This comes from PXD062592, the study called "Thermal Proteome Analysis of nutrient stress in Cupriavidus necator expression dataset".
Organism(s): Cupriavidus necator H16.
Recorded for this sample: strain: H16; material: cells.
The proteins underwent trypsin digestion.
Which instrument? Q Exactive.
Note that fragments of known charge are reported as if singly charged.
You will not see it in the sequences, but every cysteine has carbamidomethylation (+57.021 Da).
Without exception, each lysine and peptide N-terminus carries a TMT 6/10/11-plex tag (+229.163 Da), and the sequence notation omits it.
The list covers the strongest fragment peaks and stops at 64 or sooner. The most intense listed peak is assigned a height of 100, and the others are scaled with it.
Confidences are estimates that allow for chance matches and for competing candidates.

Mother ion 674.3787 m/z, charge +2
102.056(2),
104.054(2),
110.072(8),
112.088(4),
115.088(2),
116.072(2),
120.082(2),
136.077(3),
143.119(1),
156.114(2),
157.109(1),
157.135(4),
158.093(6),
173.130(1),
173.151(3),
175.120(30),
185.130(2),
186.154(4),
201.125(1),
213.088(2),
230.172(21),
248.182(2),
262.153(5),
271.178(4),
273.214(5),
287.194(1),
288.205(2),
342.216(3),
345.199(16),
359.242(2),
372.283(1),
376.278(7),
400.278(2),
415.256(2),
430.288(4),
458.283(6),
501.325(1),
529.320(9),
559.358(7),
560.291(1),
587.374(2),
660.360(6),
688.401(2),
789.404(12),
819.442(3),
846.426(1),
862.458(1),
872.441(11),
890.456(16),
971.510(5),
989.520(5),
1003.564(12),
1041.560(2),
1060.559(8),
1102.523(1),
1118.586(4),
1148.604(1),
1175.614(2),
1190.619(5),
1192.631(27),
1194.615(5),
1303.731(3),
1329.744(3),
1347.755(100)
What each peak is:
y1: 175.120
y2: 288.205
y3: 359.242
y5: 559.358
y6: 688.401
y7: 819.442
y9: 1003.564
b1: 345.199
b2: 458.283
b3: 529.320
b4: 660.360
b5: 789.404
b6: 890.456
b7: 989.520
b8: 1060.559
y1-H2O: 157.109
y1-NH3: 158.093
y2-NH3: 271.178
y3-NH3: 342.216
b6-H2O: 872.441
b7-H2O: 971.510
a2: 430.288
a3: 501.325
a6: 862.458
parent: 1347.755
internal-LA-CO: 157.135
internal-TV-CO: 173.130
internal-LA: 185.130
internal-TV: 201.125
imm(E): 102.056
imm(M): 104.054
imm(R-NH3): 112.088
tag ion: 230.172
Leading candidate: DLAMETVAIR
Estimated confidence: very strong, 99%
Mods: only the fixed ones
Monoisotopic mass: 1346.7431 Da
Matched intensity: 73%
Bonds covered: 9 of 9
Source protein: Uracil phosphoribosyltransferase (upp, A0AAE5ZLC1)
Protein positions: 66-75
Measured neutral mass: 1346.743 Da